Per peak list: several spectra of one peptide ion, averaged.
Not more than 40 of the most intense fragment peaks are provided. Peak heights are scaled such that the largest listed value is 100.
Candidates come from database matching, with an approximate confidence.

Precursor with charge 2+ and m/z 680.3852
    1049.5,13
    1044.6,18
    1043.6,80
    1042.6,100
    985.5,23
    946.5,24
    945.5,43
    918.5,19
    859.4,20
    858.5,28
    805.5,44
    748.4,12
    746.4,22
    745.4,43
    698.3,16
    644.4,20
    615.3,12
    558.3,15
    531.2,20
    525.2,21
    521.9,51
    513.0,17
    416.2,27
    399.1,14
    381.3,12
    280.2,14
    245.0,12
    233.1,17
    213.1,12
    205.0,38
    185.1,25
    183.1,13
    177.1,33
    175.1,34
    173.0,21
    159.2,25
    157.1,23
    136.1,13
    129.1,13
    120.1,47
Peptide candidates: {"GFLPSLTIDQIR": "almost certain"}
Share of listed intensity explained: 66%
Matched peaks:
m/z 120.1: imm(F)
m/z 157.1: y1-H2O
m/z 175.1: y1
m/z 177.1: a2
m/z 205.0: b2
m/z 399.1: y3-NH3
m/z 416.2: y3
m/z 521.9: y9++
m/z 531.2: y4
m/z 615.3: b6
m/z 644.4: y5
m/z 698.3: b7-H2O
m/z 745.4: y6
m/z 746.4: y6 isotope
m/z 858.5: y7
m/z 859.4: y7 isotope
m/z 945.5: y8
m/z 946.5: y8 isotope
m/z 1042.6: y9
m/z 1043.6: y9 isotope

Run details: Material from Zea mays was analysed. Ion dissociation was performed by HCD. Expect fragment mass errors of up to 0.5 m/z.